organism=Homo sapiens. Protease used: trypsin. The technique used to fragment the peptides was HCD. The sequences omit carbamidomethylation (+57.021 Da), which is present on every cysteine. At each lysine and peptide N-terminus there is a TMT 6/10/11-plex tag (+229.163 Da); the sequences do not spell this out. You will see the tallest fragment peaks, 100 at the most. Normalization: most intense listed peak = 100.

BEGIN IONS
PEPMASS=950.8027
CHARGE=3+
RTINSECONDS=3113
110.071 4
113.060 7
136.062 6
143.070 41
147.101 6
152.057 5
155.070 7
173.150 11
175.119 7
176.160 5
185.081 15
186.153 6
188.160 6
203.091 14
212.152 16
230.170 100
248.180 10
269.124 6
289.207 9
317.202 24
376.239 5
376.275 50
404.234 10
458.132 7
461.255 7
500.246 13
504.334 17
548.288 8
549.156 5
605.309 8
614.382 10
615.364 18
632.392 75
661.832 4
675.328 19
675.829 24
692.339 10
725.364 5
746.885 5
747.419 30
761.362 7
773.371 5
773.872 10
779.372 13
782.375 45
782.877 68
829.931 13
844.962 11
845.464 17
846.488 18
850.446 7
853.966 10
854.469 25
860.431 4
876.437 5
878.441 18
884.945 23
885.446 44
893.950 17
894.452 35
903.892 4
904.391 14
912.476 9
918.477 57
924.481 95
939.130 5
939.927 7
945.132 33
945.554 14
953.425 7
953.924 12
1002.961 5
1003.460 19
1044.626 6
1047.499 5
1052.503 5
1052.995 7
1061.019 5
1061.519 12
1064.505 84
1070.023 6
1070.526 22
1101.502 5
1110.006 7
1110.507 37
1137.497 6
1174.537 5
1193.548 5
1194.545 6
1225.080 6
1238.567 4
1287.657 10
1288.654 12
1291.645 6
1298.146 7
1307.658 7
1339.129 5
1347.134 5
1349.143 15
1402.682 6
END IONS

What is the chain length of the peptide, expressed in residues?
The peptide is 22 residues long.

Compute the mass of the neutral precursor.
Mass (neutral) 2849.386 Da, computed as (m/z − 1.00728) × 3.

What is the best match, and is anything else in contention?
SSGSGSSVADERVDY[+79.9663]VVVDQQK (high)

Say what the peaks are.
tag ion: 230.170
b10: 1064.505
y3: 632.392
b14²⁺ iso1: 782.877
y1: 376.275
b14²⁺: 782.375
y12-H2O²⁺ iso1: 885.446
y12²⁺ iso1: 894.452
prec-NH3³⁺: 945.132
y4: 747.419
b1: 317.202
b12²⁺ iso1: 675.829
y12-H2O²⁺: 884.945
b12²⁺: 675.328
y3-NH3: 615.364
y5: 846.488
b8: 878.441
y2: 504.334
y12²⁺: 893.950
y6: 945.554
int. DERV: 500.246
b7: 779.372
y8 iso1: 1288.654
b16²⁺ iso1: 953.924
y3-H2O: 614.382
b2: 404.234
y8: 1287.657
b6: 692.339
b14-H2O²⁺ iso1: 773.872
a1: 289.207
b4: 548.288
b5: 605.309
b18²⁺ iso1: 1052.995
int. VDY[+79.9663]: 458.132
a8: 850.446
b16²⁺: 953.425
b7-H2O: 761.362
b19²⁺: 1110.006
b3: 461.255
b11 iso1: 1194.545
y7: 1044.626
y9: 1402.682
b17²⁺: 1002.961
b14-H2O²⁺: 773.371
b19-NH3²⁺: 1101.502
a2: 376.239
b18²⁺: 1052.503
b11: 1193.548
b15²⁺: 903.892
b8-H2O: 860.431

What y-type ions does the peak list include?
y1, y2, y3, y4, y5, y6, y7, y8, y9 and y12.

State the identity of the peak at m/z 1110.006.
The signal at m/z 1110.006 corresponds to b19²⁺, namely the first 19 residues (SSGSGSSVADERVDYVVVD), charge 2+.